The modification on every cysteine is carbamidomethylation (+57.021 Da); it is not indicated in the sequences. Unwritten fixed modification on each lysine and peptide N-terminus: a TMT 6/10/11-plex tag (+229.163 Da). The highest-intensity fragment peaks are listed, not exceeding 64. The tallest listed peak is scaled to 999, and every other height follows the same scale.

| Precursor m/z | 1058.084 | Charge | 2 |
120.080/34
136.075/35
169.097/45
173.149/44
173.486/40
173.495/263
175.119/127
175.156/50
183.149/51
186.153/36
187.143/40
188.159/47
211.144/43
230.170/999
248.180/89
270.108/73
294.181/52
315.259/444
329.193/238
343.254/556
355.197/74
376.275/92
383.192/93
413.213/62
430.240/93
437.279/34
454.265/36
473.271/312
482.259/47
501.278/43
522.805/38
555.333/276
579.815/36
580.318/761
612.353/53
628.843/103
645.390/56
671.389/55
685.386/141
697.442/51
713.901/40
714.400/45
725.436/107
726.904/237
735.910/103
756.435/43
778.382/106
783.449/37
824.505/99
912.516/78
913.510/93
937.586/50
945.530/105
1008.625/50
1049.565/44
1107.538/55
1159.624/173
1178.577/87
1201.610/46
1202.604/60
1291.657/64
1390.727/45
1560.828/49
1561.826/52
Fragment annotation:
175.119  y1 +R
430.240  y4 +PAS
501.278  y5 +A
778.382  y7 +NY
1107.538  y10 +SLE
1178.577  y11 +A
1291.657  y12 +I
1390.727  y13 +V
1560.828  y15 +GL
343.254  b1 +L
555.333  b3 +PN(+0.98)
612.353  b4 +G
725.436  b5 +L
824.505  b6 +V
937.586  b7 +I
1008.625  b8 +A
413.213  y4-NH3
315.259  a1
697.442  a5
1049.565  p-NH3++
270.108  internal PN(+0.98)G
383.192  internal PN(+0.98)GL
482.259  internal PN(+0.98)GLV
136.075  immonium Y
230.170  intact tag
1561.826  y15 isotope
Putative peptide: LPN(+0.98)GLVIASLENYAPASR (0.98)
PTMs: deamidation on N3
Explained intensity: 49%
Cleavages seen: 11 of 17
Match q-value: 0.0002

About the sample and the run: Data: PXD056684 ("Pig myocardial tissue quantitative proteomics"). Derived from Sus scrofa domesticus. Myocardial proteins were digested with trypsin on 30K filters and labelled with TMT10plex. Peptides were separated on a 50 cm C18 nano-column with a 300 min gradient and analysed on an Orbitrap Fusion by DDA with HCD fragmentation. Experimental condition: strain: Large White; material: myocardial tissue. Proteins were subjected to digestion with trypsin. The fragmentation method was HCD, and the measurements were made on Orbitrap Fusion.